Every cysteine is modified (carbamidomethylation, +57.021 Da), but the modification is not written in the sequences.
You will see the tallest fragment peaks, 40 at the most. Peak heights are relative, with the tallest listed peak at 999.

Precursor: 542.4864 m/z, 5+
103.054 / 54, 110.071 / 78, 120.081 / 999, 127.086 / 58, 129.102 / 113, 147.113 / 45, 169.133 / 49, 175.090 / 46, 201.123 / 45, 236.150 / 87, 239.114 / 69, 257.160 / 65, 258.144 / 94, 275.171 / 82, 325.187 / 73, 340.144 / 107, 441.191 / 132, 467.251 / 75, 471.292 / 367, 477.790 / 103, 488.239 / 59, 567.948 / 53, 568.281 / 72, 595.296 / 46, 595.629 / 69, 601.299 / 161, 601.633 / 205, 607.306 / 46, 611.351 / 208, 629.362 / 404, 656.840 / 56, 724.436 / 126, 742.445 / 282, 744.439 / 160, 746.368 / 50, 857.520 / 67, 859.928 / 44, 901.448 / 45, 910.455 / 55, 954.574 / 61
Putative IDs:
- AMHTPKPAVGEEKDINTFLGTPVQK (90%)
Formula: C120H194N32O37S | Theoretical neutral mass: 2707.4003 Da | Source protein: Proliferation marker protein Ki-67 (MKI67, P46013) | Location: 1781-1805 | Species: Homo sapiens | Measured neutral mass: 2707.396 Da
Peaks accounted for:
ion	m/z
y1	147.113
y2	275.171
y4	471.292
y4++	236.150
y6	629.362
y7	742.445
b3	340.144
b4	441.191
b9++	467.251
b14++	746.368
b16++	859.928
b17++	910.455
b17+++	607.306
y1-H2O	129.102
y2-H2O	257.160
y2-NH3	258.144
y6-H2O	611.351
y7-H2O	724.436
b17-H2O++	901.448
a2	175.090
internal-HT	239.114
internal-PVQ	325.187
immonium H	110.071
immonium F	120.081

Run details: The sample was obtained from Homo sapiens. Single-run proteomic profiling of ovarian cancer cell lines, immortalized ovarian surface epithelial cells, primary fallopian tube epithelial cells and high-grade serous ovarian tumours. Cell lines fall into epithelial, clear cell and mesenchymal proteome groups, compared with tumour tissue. Conditions of this sample: material: cell line; strain: PEO1. Proteins were cut into peptides with trypsin. Fragmented by HCD.